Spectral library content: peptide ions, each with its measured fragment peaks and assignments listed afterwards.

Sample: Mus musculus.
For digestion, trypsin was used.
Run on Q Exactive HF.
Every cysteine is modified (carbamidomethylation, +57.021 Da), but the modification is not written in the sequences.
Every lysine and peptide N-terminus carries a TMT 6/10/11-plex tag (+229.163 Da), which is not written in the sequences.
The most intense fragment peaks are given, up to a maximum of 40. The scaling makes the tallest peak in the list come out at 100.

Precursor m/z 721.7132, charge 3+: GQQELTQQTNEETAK
672.352 | 100 b4
230.170 | 75 cleaved tag
376.276 | 58 y1
447.313 | 43 y2
548.361 | 42 y3
543.309 | 40 b3
785.436 | 40 b5
487.272 | 32
644.357 | 31 a4
415.250 | 28 b2
677.404 | 28 y4
886.483 | 21 b6
212.562 | 18
240.098 | 14
757.441 | 14 a5
230.114 | 14 internal TQ
287.192 | 13 b1
868.472 | 12 b6-H2O
515.315 | 12 a3
248.181 | 12
336.679 | 11
432.277 | 11
659.393 | 10 y4-H2O
213.087 | 10
1014.541 | 10 b7
173.150 | 10
842.456 | 9
584.326 | 9
244.093 | 9 internal NE
216.098 | 9 internal TN
212.103 | 9 internal TQ-H2O
226.082 | 8 internal NE-H2O
387.255 | 8 a2
788.436 | 8 y5-H2O
858.489 | 8 a6
443.744 | 8
298.140 | 8
806.446 | 7 y5
464.305 | 7
175.119 | 7
How sure: firm

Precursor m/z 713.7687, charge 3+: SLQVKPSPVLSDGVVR
230.170 | 100 cleaved tag
560.361 | 46
430.276 | 40 y4
376.276 | 36
560.324 | 31
691.365 | 26
175.119 | 24 y1
1125.626 | 23 y11
558.345 | 22 b3
507.840 | 20 b5++
248.181 | 17
120.081 | 16
317.202 | 15 b1
396.710 | 12
657.413 | 12 b4
136.076 | 12
962.483 | 12
447.313 | 11
518.350 | 10
599.881 | 10 b7++
240.098 | 9
463.308 | 9
631.398 | 9
257.161 | 9 y2-NH3
493.842 | 9
188.160 | 8
697.942 | 8 b9++
216.098 | 8
792.412 | 8
344.213 | 8
861.436 | 7
941.542 | 6 y9
169.134 | 6
173.150 | 6
674.439 | 6
944.471 | 6
472.740 | 6
158.092 | 6 y1-NH3
683.942 | 6
489.286 | 6
How sure: firm

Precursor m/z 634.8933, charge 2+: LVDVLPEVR
230.170 | 100 cleaved tag
248.181 | 75
557.349 | 65 b3
175.119 | 58 y1
274.187 | 43 y2
376.276 | 33
656.418 | 26 b4
473.328 | 25
712.436 | 25 y6
343.254 | 23 b1
483.256 | 21 y4-NH3
120.081 | 20
769.502 | 19 b5
136.076 | 18
227.103 | 17 internal PE
315.259 | 17 a1
199.108 | 14 internal PE-CO
158.092 | 14 y1-NH3
159.092 | 10
326.171 | 9 internal PEV
186.153 | 9
188.160 | 9
1114.657 | 9
173.150 | 9
692.360 | 9
558.345 | 9
1111.650 | 8
377.238 | 8
500.282 | 8 y4
257.161 | 7 y2-NH3
827.462 | 7 y7
215.139 | 7
992.524 | 7
445.260 | 4
458.280 | 4
175.156 | 4
442.322 | 4 b2
212.103 | 4
708.615 | 4
847.442 | 4
How sure: firm

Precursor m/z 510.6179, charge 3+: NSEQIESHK
376.277 | 100 y1
230.171 | 95 cleaved tag
560.290 | 64 b3
246.157 | 63
688.349 | 62 b4
431.247 | 27 b2
175.120 | 26
775.406 | 26
504.336 | 26
189.088 | 25 internal SE-CO
600.369 | 22 y3
513.337 | 21 y2
217.083 | 20 internal SE
577.316 | 20
660.354 | 19 a4
257.172 | 19 y2++
532.295 | 19 a3
344.214 | 18 b1
359.214 | 16
487.310 | 15
248.182 | 13
729.412 | 11 y4
674.442 | 11
158.093 | 9
801.433 | 8 b5
472.299 | 8
403.252 | 8 a2
173.150 | 8
171.077 | 8
225.099 | 8 internal SH
331.219 | 8
199.072 | 7 internal SE-H2O
229.130 | 7
711.401 | 7 y4-H2O
865.437 | 6
176.160 | 6
154.050 | 6
186.154 | 5
865.589 | 5
773.438 | 5 a5
How sure: firm